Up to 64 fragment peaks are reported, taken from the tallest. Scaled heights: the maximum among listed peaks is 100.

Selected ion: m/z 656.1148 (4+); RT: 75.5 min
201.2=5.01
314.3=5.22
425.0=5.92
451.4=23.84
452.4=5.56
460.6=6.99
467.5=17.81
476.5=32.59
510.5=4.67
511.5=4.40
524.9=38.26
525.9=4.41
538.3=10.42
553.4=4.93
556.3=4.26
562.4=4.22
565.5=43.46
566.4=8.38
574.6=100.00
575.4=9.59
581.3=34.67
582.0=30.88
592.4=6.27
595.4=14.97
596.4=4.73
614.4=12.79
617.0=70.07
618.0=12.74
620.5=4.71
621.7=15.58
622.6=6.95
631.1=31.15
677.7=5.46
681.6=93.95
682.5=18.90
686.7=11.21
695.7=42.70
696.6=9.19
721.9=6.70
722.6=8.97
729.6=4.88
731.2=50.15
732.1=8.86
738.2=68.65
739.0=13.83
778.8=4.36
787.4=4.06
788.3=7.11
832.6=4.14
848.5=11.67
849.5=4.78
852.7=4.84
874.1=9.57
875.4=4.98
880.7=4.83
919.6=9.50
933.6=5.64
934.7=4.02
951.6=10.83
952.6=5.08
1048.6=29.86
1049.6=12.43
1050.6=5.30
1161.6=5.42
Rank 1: (itraq8)-GM(ox)EPLAELAELPVPSATGSK(itraq8), secure
Mods: an iTRAQ 8-plex tag on the N-terminus, oxidation on M2 and an iTRAQ 8-plex tag on K20
Formula: C101[13C]14H193N27[15N]2O37S
Calculated mass: 2620.4243 Da
Mass error: +2.2 ppm
Bond coverage: 11 of 19
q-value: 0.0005
Protein: DNA-directed RNA polymerase I subunit RPA34 (Polr1g, A6J8M5)
Precursor neutral mass: 2620.430 Da
Order taken from the database: G1-L5, P12-V13, P14-T17
Annotated peaks: 451.4 is y1, 538.3 is y2, 595.4 is y3, 951.6 is y7, 476.5 is y7^2, 574.6 is y9^2, 631.1 is y10^2, 695.7 is y11^2, 731.2 is y12^2, 787.4 is y13^2, 848.5 is b5, 919.6 is b6, 1048.6 is b7, 1161.6 is b8, 617.0 is b9^2, 681.6 is b10^2, 738.2 is b11^2, 933.6 is y7-H2O, 452.4 is y1+i, 596.4 is y3+i, 849.5 is b5+i, 934.7 is y7-H2O+i, 952.6 is y7+i, 1049.6 is b7+i

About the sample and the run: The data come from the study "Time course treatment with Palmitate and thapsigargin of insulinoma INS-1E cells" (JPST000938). organism=Rattus rattus. The sample was digested using trypsin. Mass spectrometer LTQ Orbitrap Velos, fragmentation CID. Low-resolution MS/MS; allow 0.5 m/z on fragment masses.